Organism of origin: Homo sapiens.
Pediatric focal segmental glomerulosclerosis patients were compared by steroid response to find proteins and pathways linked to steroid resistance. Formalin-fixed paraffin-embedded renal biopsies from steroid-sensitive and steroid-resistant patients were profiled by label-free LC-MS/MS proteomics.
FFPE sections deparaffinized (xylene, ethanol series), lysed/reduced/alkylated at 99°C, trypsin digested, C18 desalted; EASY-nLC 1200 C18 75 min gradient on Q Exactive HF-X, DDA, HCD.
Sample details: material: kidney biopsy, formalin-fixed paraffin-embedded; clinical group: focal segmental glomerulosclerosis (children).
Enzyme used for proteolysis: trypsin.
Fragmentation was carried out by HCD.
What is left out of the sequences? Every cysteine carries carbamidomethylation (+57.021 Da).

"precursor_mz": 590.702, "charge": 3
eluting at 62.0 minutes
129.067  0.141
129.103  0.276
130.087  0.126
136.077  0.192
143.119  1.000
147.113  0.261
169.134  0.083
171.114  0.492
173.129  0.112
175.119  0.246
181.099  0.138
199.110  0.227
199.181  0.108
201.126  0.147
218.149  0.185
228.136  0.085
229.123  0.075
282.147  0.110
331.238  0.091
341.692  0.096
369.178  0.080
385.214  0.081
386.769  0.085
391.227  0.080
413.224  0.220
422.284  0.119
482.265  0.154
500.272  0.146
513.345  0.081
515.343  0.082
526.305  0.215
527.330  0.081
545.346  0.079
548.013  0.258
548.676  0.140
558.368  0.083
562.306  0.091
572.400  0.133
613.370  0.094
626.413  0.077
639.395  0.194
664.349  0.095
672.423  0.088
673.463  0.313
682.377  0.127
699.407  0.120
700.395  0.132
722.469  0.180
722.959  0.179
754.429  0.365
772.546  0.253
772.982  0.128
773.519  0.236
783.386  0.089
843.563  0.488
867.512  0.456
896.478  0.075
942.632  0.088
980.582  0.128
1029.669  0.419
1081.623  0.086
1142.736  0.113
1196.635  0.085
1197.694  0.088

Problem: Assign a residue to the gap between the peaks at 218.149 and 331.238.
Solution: The gap equals 113.089 and corresponds to leucine or isoleucine (L/I), which has a residue mass of 113.084.

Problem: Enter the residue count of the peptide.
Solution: Number of residues: 18.

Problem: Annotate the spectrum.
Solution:
129.067 b2
129.103 y1-H2O
130.087 y1-NH3
147.113 y1
201.126 y2-NH3
218.149 y2
331.238 y3
386.769 y7++
422.284 y8++
500.272 int. PTTSL
515.343 y10++
548.013 y16+++
673.463 y6
722.469 y14++
772.982 y15++
843.563 y8
942.632 y9
1029.669 y10
1142.736 y11

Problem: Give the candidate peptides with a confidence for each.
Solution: GAPTTSLISVAVTKIIAK
Certainty: confident, 99%
Looks chimeric with: GLGTDEDTIIDIITHR, charge 3, m/z 590.31; its peaks: b2 171.114, y1 175.119, b3 228.136, y3 413.224, y5 639.395, y7 867.512